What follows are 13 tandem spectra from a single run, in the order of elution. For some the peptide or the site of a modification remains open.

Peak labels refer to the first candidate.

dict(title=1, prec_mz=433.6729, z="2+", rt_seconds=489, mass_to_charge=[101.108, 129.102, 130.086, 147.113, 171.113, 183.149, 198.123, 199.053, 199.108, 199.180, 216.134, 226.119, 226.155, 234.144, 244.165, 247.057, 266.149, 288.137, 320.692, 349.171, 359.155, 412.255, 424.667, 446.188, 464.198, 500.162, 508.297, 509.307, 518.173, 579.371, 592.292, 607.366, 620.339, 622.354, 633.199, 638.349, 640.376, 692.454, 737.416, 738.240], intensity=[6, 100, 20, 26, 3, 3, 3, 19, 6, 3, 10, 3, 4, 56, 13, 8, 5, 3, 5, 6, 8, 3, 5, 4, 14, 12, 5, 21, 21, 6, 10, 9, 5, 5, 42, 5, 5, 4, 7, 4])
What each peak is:
y(1)	147.113
y(2)	234.144
y(3)	349.171
y(4)	464.198
y(5)	592.292
b(4)	518.173
b(5)	633.199
y(1)-H2O	129.102
y(1)-NH3	130.086
y(2)-H2O	216.134
y(4)-H2O	446.188
y(5)-NH3^2	288.137
b(4)-H2O	500.162
a(2)	247.057
p-H2O^2	424.667
internal KDD	359.155
imm K	101.108
What it could be: {"C(pyrocam)MKDDSK": "75%"}

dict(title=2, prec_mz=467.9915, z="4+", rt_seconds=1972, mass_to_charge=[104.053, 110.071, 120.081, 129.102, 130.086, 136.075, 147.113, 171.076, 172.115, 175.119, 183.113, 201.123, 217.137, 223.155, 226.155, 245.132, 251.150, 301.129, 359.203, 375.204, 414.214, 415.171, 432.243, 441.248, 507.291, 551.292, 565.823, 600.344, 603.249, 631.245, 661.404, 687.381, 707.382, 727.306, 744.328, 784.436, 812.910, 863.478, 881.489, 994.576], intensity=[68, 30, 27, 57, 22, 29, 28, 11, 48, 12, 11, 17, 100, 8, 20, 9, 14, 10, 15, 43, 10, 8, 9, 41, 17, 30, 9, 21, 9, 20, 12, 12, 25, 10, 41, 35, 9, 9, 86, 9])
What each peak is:
y(1)	147.113
y(3)	375.204
y(5)	600.344
y(6)	687.381
y(7)	784.436
y(8)	881.489
y(8)^2	441.248
y(9)	994.576
y(11)^3	432.243
y(14)^2	812.910
b(2)	245.132
y(1)-H2O	129.102
y(1)-NH3	130.086
y(8)-H2O	863.478
a(2)	217.137
internal HL-CO	223.155
internal PK	226.155
internal HL	251.150
internal YH	301.129
internal YHL	414.214
internal NYH	415.171
internal PPSPK	507.291
imm M	104.053
imm H	110.071
imm Y	136.075
What it could be: {"MLN(deam)TNYHLPPSPKPMK": "50%", "MLNTN(deam)YHLPPSPKPMK": "40%"}
The peaks do not settle the modification site.

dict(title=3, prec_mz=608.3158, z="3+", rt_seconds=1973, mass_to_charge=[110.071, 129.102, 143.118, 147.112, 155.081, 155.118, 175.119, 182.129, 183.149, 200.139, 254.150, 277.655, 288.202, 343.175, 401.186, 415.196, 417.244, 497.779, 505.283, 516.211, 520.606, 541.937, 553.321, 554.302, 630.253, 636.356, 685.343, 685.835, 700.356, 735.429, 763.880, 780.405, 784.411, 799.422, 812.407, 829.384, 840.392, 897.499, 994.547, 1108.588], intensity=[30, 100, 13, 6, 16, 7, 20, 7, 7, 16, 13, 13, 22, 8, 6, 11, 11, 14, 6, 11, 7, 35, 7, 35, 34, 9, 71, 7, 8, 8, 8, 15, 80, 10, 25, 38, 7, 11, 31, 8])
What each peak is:
y(1)	175.119
y(2)	288.202
y(3)	417.244
y(4)	554.302
y(4)^2	277.655
y(5)	685.343
y(5)^2	343.175
y(6)	784.411
y(7)	897.499
y(8)	994.547
y(8)^2	497.779
y(9)	1108.588
y(11)^2	685.835
y(13)^2	763.880
y(14)^2	812.407
y(14)^3	541.937
b(2)	200.139
b(8)	829.384
b(8)^2	415.196
y(14)-CH4SO^2	780.405
b(2)-H2O	182.129
internal PG	155.081
internal PGV	254.150
internal PGVM(ox)	401.186
internal PGVM(ox)D	516.211
internal PGVM(ox)DN	630.253
imm H	110.071
What it could be: {"KAPGVM(ox)DNPLVMHQ(deam)LR": "95%"}
Elemental formula: C78H131N23O23S2
Intensity explained: 75%

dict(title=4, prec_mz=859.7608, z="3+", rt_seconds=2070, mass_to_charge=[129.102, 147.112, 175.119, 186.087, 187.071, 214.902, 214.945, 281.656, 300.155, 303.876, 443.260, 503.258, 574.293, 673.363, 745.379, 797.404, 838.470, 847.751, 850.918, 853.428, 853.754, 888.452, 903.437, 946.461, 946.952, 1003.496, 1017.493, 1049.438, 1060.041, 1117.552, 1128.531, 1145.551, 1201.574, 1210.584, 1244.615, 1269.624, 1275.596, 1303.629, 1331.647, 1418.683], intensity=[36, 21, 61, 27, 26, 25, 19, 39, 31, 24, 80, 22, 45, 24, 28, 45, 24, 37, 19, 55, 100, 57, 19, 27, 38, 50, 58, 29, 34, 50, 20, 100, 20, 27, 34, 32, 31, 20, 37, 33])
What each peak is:
y(1)	175.119
y(5)^2	281.656
y(16)^2	903.437
y(17)^2	946.952
y(18)^2	1003.496
y(19)^2	1060.041
y(20)^2	1117.552
y(21)^3	797.404
b(2)	187.071
b(22)^2	1201.574
y(9)-NH3	1049.438
p-H2O^3	853.428
p-NH3^3	853.754
What it could be: {"GERDILSN(deam)GQQVLVC(cam)SQEGSSRR via the M+1 peak": "55%", "GERDILSNGQQVLVC(cam)SQEGSSRR via the M+2 peak": "10%", "GERDILSNGQQ(deam)VLVC(cam)SQEGSSRR via the M+1 peak": "5%", "GERDILSNGQ(deam)QVLVC(cam)SQEGSSRR via the M+1 peak": "5%"}
Deamidation and a 13C precursor both add about 1 Da.

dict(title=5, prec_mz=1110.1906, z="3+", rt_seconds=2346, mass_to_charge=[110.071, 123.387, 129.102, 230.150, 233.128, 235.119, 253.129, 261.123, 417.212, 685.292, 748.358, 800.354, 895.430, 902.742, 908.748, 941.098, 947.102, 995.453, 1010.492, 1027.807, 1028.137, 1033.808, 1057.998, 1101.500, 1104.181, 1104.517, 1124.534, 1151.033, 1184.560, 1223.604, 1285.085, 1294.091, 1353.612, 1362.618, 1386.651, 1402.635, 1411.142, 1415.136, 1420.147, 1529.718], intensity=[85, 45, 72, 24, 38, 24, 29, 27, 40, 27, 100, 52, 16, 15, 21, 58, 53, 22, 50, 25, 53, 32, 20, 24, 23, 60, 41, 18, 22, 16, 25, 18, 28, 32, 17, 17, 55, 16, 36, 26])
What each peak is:
y(2)	253.129
y(7)	800.354
y(9)	1010.492
y(10)	1124.534
y(11)	1223.604
y(21)^2	1184.560
y(25)^2	1420.147
y(27)^3	1033.808
b(2)	230.150
y(2)-H2O	235.119
y(6)-H2O	685.292
y(8)-H2O	895.430
y(24)-H2O^2	1362.618
y(25)-H2O^2	1411.142
b(20)-H2O^2	1151.033
b(27)-H2O^2	1529.718
p-H2O^3	1104.181
p-NH3^3	1104.517
internal PY-CO	233.128
internal PY	261.123
imm H	110.071
What it could be: {"TKPYPW(ox)GDGNHTLFHNSHVNPLPTGYEHP": "30%"}

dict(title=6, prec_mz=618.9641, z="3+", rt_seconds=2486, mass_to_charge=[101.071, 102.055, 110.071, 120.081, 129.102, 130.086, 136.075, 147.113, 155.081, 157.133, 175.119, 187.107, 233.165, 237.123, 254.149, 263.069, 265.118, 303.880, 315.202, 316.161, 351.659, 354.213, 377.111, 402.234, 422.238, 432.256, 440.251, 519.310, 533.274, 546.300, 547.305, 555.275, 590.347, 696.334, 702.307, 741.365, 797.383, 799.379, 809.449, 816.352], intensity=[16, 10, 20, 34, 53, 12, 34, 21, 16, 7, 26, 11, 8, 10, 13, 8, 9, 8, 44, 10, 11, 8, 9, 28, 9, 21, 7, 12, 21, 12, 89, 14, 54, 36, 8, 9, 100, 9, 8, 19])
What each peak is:
y(1)	147.113
y(3)	315.202
y(4)	402.234
y(5)	533.274
y(6)	696.334
y(7)	797.383
y(1)-H2O	129.102
y(1)-NH3	130.086
a(2)	101.071
internal PGV	254.149
internal DM(ox)N	377.111
internal PGVSV	440.251
internal PGVSVD	555.275
imm Y	136.075
What it could be: {"GAPGVSVDM(ox)NITYMSPAK via the M+1 peak": "45%", "GAP(ox)GVSVDMNITYMSPAK via the M+1 peak": "40%"}
The peaks do not settle the modification site.

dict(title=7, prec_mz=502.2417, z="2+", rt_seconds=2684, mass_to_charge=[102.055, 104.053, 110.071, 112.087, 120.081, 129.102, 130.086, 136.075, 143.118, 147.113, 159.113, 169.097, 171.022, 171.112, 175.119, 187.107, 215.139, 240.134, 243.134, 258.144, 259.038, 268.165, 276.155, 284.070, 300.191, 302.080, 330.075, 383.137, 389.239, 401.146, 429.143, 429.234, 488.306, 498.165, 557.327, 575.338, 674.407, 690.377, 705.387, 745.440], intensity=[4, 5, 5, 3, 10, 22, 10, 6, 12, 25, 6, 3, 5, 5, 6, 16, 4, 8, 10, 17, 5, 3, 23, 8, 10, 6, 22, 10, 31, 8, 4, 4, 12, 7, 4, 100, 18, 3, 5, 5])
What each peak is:
y(1)	147.113
y(2)	276.155
y(3)	389.239
y(4)	488.306
y(5)	575.338
y(6)	674.407
y(7)	745.440
b(2)	259.038
b(3)	330.075
b(4)	429.143
y(1)-H2O	129.102
y(1)-NH3	130.086
y(2)-H2O	258.144
y(5)-H2O	557.327
b(5)-H2O	498.165
a(3)	302.080
a(4)	401.146
internal AV-CO	143.118
internal VS-CO	159.113
internal VS-H2O	169.097
internal AV	171.112
internal VS	187.107
internal LE-CO	215.139
internal LE	243.134
internal SVL	300.191
internal SVLE	429.234
imm E	102.055
What it could be: {"C(pyrocam)DAVSVLEK": "75%"}

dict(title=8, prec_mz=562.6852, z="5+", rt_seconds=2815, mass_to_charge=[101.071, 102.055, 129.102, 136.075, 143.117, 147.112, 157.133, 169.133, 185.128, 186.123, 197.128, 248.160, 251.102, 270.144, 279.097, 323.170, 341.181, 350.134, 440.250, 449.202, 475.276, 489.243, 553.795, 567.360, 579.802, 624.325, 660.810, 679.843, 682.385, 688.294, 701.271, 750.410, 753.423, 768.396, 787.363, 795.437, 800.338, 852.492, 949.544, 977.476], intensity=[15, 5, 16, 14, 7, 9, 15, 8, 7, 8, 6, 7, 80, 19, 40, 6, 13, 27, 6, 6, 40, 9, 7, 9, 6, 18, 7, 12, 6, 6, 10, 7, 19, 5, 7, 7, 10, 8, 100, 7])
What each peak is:
y(1)	147.112
y(2)	248.160
y(11)^2	624.325
b(2)	185.128
b(9)	977.476
b(9)^2	489.243
b(12)^2	660.810
y(1)-H2O	129.102
y(10)-H2O^2	579.802
y(12)-NH3^2	679.843
a(2)	157.133
imm Q	101.071
imm E	102.055
What it could be: {"ALQEAHQQALDDLQAEEDKVNTLTK via the M+1 peak": "90%"}
Elemental formula: C118H194N34O45
Intensity explained: 22%

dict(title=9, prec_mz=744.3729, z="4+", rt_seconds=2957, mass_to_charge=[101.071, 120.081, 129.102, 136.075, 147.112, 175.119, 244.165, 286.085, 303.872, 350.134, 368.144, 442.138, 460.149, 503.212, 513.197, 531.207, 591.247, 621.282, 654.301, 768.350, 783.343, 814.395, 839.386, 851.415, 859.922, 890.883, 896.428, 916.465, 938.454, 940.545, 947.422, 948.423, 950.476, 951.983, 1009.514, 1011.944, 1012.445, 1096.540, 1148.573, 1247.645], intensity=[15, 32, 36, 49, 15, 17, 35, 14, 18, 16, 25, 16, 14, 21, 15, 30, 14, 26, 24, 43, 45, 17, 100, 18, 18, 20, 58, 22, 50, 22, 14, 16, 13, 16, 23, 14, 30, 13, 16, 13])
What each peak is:
y(8)	950.476
b(9)	896.428
b(10)	1009.514
b(11)	1096.540
imm F	120.081
What it could be: {"EDVSGAISHLSLGEIPAM(ox)AQPFVSSEER via the M+2 peak": "30%"}

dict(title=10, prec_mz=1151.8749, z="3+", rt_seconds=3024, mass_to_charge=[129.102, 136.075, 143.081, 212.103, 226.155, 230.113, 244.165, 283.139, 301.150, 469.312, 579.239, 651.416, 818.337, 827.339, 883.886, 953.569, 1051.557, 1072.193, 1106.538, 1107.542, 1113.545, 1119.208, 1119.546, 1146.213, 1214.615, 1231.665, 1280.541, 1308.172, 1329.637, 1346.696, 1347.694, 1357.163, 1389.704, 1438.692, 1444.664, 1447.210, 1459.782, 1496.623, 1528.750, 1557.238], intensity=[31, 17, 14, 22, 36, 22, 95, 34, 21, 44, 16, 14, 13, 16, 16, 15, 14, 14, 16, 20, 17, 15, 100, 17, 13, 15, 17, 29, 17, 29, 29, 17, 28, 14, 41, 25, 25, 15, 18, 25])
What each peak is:
y(2)	244.165
y(4)	469.312
y(9)	1051.557
y(10)	1214.615
y(11)	1329.637
y(12)	1444.664
b(2)	143.081
b(3)	230.113
b(4)	301.150
b(6)	579.239
b(13)	1280.541
b(15)	1496.623
y(1)-H2O	129.102
y(2)-H2O	226.155
y(6)-H3PO4	651.416
y(9)-H3PO4	953.569
y(11)-H3PO4	1231.665
y(12)-H3PO4	1346.696
y(13)-H3PO4	1459.782
b(3)-H2O	212.103
b(4)-H2O	283.139
p-H3PO4^3	1119.208
imm Y	136.075
y(12)-H3PO4+i	1347.694
What it could be: {"AASAYDYGSSHGLTDSSLLLDDYSSKLS(ph)PKPK": "85%"}
Elemental formula: C148H230N37O56P
Intensity explained: 61%

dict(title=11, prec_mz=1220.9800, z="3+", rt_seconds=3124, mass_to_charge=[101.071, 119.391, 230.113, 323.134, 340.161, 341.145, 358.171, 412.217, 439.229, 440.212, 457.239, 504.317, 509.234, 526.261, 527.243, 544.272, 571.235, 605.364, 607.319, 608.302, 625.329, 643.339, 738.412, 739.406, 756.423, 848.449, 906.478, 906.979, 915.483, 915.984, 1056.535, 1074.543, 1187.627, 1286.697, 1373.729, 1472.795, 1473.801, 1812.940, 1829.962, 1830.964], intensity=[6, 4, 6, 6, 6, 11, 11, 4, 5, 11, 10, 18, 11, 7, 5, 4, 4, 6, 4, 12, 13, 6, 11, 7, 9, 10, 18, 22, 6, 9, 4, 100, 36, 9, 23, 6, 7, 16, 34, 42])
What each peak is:
y(3)	457.239
y(4)	544.272
y(5)	643.339
b(7)	756.423
b(12)	1373.729
y(3)-H2O	439.229
y(3)-NH3	440.212
y(4)-H2O	526.261
y(4)-NH3	527.243
y(5)-H2O	625.329
y(11)-NH3^2	608.302
b(7)-H2O	738.412
internal SAA	230.113
What it could be: {"ETLINKGFVEIQ(deam)TPKIISAASEGGANVFTVSYFK via the M+1 peak": "25%", "ETLINKGFVEIQTPKIISAASEGGAN(deam)VFTVSYFK via the M+1 peak": "20%", "ETLIN(deam)KGFVEIQTPKIISAASEGGANVFTVSYFK via the M+1 peak": "10%"}

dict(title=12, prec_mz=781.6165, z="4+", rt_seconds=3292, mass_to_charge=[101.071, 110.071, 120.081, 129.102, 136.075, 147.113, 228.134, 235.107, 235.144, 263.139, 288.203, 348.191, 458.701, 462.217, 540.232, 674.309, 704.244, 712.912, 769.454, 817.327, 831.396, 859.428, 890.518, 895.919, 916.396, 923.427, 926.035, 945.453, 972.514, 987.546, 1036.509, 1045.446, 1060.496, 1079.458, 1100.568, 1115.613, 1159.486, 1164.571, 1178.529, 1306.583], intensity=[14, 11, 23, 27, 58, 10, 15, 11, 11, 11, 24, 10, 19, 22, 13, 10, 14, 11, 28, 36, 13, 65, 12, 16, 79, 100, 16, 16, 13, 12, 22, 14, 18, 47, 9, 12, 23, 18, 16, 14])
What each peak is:
y(1)	147.113
y(14)^2	831.396
y(15)^2	895.919
y(16)^2	945.453
y(18)^2	1060.496
y(1)-H2O	129.102
imm Q	101.071
What it could be: {"MDADLSQLQTEVEEAVQEC(cam)RNAEEKAK via the M+2 peak": "60%"}

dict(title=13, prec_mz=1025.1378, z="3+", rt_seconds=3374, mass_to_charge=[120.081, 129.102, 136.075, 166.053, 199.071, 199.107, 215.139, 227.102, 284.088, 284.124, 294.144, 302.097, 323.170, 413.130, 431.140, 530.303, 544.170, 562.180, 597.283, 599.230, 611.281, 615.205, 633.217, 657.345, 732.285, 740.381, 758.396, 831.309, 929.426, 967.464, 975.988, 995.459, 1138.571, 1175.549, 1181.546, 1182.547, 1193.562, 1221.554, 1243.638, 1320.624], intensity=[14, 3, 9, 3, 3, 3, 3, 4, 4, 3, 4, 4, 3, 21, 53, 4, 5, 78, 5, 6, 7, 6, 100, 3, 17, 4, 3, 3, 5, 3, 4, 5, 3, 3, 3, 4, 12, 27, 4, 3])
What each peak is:
y(9)	995.459
y(11)	1221.554
y(11)^2	611.281
y(12)	1320.624
b(2)	215.139
b(6)	657.345
b(7)	758.396
y(1)-H2O	129.102
b(7)-H2O	740.381
imm F	120.081
imm Y	136.075
What it could be: {"LTIDDVTPADEADYSFVPEGFAC(cam)NLS(fo)AK": "20%", "LTIDDVTPADEADYS(fo)FVPEGFAC(cam)NLSAK": "5%"}
The peaks do not settle the modification site.

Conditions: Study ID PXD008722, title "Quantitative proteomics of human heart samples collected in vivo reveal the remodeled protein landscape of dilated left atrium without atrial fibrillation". Sample origin: Homo sapiens. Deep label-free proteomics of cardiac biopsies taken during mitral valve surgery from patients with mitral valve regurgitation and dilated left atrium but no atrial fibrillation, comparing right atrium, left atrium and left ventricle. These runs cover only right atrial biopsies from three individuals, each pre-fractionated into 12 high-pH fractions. The sample: material: right atrium biopsy; clinical group: mitral valve regurgitation; fraction: 3. Digestion enzyme: trypsin. Mass spectrometer: Q Exactive. Fragmentation method: HCD.